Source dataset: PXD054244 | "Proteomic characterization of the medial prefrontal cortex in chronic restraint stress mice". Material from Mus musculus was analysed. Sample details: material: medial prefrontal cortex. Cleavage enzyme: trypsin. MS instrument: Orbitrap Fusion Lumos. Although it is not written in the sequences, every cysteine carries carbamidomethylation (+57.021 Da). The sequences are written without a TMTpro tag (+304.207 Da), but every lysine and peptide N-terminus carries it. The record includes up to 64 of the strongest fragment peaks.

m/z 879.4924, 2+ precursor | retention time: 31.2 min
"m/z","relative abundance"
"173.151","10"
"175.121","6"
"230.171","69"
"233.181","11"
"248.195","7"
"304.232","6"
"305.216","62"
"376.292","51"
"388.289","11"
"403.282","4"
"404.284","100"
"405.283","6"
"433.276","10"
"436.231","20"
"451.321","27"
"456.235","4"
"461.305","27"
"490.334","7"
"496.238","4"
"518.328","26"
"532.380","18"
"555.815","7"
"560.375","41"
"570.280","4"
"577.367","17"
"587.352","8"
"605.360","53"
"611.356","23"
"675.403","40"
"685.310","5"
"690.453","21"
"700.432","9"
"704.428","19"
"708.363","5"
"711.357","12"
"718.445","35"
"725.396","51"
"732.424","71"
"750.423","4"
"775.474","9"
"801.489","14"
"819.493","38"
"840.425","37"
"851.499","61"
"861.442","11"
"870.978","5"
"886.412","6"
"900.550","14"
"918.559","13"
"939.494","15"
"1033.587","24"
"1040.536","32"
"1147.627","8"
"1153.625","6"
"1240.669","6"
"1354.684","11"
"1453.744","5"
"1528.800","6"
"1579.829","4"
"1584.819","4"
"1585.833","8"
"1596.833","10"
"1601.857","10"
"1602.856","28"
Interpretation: VNSITVDNCK
Confidence: 99%
Modified residues: only the fixed ones
Error: +3.6 ppm
Bonds covered: 9 of 9
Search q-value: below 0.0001
Source protein: Adenylyl cyclase-associated protein 2 (Cap2, Q9CYT6)
Position in protein: 369-378
Neutral mass: 1756.970 Da
Residues the ladder does not order: none
Fragment assignments:
305.216 → intact tag
376.292 → a1
404.284 → b1
451.321 → y1
490.334 → a2
518.328 → b2
577.367 → a3
587.352 → b3-H2O
605.360 → b3
611.356 → y2
690.453 → a4
700.432 → b4-H2O
718.445 → b4
725.396 → y3
801.489 → b5-H2O
819.493 → b5
840.425 → y4
870.978 → parent-NH3++
900.550 → b6-H2O
918.559 → b6
939.494 → y5
1033.587 → b7
1040.536 → y6
1147.627 → b8
1153.625 → y7
1240.669 → y8